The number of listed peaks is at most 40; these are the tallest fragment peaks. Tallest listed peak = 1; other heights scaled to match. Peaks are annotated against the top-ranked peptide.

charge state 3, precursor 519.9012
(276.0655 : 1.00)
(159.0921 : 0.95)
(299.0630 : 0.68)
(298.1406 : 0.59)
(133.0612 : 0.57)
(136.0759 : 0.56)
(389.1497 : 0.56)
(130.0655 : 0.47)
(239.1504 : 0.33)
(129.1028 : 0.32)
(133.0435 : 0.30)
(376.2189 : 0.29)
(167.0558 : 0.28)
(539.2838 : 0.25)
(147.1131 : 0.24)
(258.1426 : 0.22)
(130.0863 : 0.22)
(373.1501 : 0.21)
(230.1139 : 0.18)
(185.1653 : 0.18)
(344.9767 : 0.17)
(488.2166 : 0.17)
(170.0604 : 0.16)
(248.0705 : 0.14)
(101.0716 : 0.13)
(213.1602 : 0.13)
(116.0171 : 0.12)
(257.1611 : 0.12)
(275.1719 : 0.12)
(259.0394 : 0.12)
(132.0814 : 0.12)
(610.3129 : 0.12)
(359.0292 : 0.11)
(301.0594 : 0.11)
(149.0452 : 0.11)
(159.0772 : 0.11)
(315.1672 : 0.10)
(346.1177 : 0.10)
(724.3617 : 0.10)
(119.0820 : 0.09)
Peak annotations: 147.1131 [y1] | 275.1719 [y2] | 376.2189 [y3] | 539.2838 [y4] | 724.3617 [y6] | 276.0655 [b2] | 389.1497 [b3] | 488.2166 [b4] | 129.1028 [y1-H2O] | 130.0863 [y1-NH3] | 257.1611 [y2-H2O] | 258.1426 [y2-NH3] | 248.0705 [a2] | 185.1653 [int IV-CO] | 213.1602 [int IV] | 230.1139 [int TQ] | 346.1177 [int C[+57.0215]NA] | 101.0716 [imm Q] | 133.0435 [imm C(cam)] | 136.0759 [imm Y] | 159.0921 [imm W]
Peptide candidates:
1. DC[+57.0215]IVWC[+57.0215]NAYTQK | 99%
Mods: carbamidomethylation on C2 and carbamidomethylation on C6; Chemical formula: C67H100N18O21S2; Calculated monoisotopic mass: 1556.6752 Da; Mass error: +4.2 ppm

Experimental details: Conditions of this sample: material: cell pellet. Protein cleavage by trypsin. Tandem mass spectra were obtained on Q Exactive.